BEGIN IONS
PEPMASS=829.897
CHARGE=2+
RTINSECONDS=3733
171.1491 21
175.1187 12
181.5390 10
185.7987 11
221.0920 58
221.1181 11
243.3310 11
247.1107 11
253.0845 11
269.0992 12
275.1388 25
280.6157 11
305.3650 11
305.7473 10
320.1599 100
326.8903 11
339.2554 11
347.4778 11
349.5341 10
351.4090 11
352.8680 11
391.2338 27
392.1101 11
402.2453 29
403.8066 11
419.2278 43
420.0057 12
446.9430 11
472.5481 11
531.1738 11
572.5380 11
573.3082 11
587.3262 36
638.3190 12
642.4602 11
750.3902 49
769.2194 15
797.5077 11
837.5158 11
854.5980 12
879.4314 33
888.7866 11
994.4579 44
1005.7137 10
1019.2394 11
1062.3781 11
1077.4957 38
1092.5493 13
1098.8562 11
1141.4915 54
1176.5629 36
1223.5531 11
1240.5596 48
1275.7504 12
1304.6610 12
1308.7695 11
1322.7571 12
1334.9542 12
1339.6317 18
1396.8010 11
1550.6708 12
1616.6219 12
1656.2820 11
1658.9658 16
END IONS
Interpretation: YGVVVM(+15.99)DEYGQVQR (prob. 99%)
Elemental formula: C72H111N19O24S
Theoretical neutral mass: 1657.7770 Da
Explained intensity: 54%
Cleavages seen: 10 of 13
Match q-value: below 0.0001
Protein: mannose-1-phosphate guanylyltransferase (CHLRE_16g672800v5, A8J3F9)
Location: 145-158
Protein's organism: Chlamydomonas reinhardtii
Neutral mass: 1657.779 Da
Stretches of unproven order: Y1-G2, G10-Q11, V12-Q13
Labelled peaks:
m/z 175.1187: y1
m/z 221.0920: b2
m/z 247.1107: int. VM(+15.99)
m/z 320.1599: b3
m/z 391.2338: a4
m/z 392.1101: int. M(+15.99)DE
m/z 402.2453: y3
m/z 419.2278: b4
m/z 587.3262: y5
m/z 750.3902: y6
m/z 879.4314: y7
m/z 994.4579: y8
m/z 1077.4957: y9-CH4SO
m/z 1141.4915: y9
m/z 1176.5629: y10-CH4SO
m/z 1240.5596: y10
m/z 1339.6317: y11

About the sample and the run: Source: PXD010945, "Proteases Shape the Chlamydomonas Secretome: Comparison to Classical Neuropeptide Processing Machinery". The sample was sourced from Chlamydomonas reinhardtii. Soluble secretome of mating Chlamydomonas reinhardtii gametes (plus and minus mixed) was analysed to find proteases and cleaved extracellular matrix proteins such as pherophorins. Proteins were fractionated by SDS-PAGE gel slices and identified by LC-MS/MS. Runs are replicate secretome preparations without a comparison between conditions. Protein cleavage by trypsin. Instrument used: Orbitrap Fusion.